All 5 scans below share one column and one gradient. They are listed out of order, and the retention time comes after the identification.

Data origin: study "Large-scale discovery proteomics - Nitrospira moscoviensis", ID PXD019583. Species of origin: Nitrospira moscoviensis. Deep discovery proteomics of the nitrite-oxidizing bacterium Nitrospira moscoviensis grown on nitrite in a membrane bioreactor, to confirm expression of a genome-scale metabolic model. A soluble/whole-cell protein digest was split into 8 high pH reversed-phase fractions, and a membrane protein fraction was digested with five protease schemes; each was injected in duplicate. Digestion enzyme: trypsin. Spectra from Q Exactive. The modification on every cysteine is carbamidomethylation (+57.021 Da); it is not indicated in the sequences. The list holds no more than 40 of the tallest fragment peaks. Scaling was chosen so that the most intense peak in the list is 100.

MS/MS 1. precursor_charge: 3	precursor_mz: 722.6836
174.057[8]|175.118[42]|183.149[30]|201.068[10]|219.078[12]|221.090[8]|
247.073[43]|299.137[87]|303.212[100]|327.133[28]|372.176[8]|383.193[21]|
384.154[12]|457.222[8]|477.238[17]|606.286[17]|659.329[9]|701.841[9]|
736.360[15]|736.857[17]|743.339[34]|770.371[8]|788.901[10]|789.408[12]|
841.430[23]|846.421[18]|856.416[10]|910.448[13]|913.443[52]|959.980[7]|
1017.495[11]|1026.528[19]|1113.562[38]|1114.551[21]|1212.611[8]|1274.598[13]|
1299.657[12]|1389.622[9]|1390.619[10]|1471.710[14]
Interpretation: YYGTPLGDSVSLGIHESQSR - 99%
Interpreted peaks:
y1: 175.118
YG internal: 221.090
a2: 299.137
b2: 327.133
y6^2: 372.176
PLGD internal: 383.193
b3: 384.154
y8^2: 457.222
y4: 477.238
y5: 606.286
y14^2: 736.360
y14^2 iso1: 736.857
y6: 743.339
y16^2: 841.430
y7: 856.416
y8: 913.443
y9: 1026.528
y10: 1113.562
y12: 1299.657
y14: 1471.710
RT (min): 65.3

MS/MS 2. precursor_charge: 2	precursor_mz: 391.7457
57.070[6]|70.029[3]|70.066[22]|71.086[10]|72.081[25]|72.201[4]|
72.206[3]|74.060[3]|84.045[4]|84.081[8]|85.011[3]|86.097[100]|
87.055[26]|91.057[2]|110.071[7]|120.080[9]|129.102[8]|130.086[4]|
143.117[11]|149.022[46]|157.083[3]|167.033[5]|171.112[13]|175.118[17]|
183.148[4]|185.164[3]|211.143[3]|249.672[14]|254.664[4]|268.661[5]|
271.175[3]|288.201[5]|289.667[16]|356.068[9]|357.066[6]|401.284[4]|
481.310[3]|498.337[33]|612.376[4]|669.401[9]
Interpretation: LGNPILR - 99%
Interpreted peaks:
P immonium: 70.066
L/I immonium: 86.097
N immonium: 87.055
a2: 143.117
b2: 171.112
y1: 175.118
PI-28 internal: 183.148
PI internal: 211.143
y4^2: 249.672
y2-17: 271.175
y2: 288.201
y3: 401.284
y4-17: 481.310
y4: 498.337
y5: 612.376
y6: 669.401
RT (min): 31.1

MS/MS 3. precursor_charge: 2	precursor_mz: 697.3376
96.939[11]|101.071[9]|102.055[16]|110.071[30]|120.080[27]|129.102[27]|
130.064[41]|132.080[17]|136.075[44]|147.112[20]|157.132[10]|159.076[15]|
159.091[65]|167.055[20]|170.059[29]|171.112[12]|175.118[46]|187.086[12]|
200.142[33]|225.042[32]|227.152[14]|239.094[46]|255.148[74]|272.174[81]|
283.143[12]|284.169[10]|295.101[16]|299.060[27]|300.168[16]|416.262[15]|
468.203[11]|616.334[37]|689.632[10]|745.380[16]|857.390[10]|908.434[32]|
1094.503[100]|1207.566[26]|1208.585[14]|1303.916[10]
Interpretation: WLGEYEAELQR - 99%
Interpreted peaks:
Q immonium: 101.071
E immonium: 102.055
Y immonium: 136.075
W immonium: 159.091
LG internal: 171.112
y1: 175.118
a2: 272.174
b2: 300.168
y3: 416.262
y5: 616.334
y6: 745.380
y7: 908.434
y9: 1094.503
RT (min): 65.5

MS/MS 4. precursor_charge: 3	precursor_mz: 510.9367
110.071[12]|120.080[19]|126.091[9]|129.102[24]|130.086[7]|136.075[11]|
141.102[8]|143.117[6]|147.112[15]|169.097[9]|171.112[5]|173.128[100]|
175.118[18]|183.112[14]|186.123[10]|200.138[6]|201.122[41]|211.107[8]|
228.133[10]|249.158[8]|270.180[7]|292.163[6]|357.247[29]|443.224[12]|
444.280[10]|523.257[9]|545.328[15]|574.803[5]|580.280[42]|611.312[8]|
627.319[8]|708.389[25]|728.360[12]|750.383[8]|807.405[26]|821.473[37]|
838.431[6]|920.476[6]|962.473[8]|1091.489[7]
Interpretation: AKENPAIGGIGSNFR - 99%
Interpreted peaks:
F immonium: 120.080
y1: 175.118
b2-17: 183.112
b2: 200.138
IGG internal: 228.133
b4: 443.224
y4: 523.257
y5: 580.280
b6: 611.312
y7: 750.383
y8: 807.405
b9: 838.431
y9: 920.476
RT (min): 40.0

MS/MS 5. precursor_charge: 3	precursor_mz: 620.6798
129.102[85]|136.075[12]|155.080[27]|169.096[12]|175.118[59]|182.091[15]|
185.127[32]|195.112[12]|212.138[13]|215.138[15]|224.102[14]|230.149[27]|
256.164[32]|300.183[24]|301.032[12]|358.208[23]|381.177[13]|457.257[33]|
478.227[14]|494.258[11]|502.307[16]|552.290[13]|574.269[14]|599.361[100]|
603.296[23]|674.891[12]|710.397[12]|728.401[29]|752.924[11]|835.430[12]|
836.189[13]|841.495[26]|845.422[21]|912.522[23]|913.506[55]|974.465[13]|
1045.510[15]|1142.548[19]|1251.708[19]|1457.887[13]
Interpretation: TKQPGPPELAIEPAAGKR - 99%
Interpreted peaks:
PG internal: 155.080
PA internal: 169.096
y1: 175.118
LA internal: 185.127
PP internal: 195.112
b2-18: 212.138
b2: 230.149
y6^2: 300.183
b3: 358.208
GPPE internal: 381.177
PGPPE internal: 478.227
y5: 502.307
y6: 599.361
y7-18: 710.397
y7: 728.401
b8: 835.430
y8: 841.495
y9: 912.522
y12: 1251.708
Looks chimeric with: QAAKPHSPAELEQWNR, 3+, precursor 621.31. Ions: y4 603.296, y6 845.422, y7 974.465, y8 1045.510, y9 1142.548
RT (min): 35.1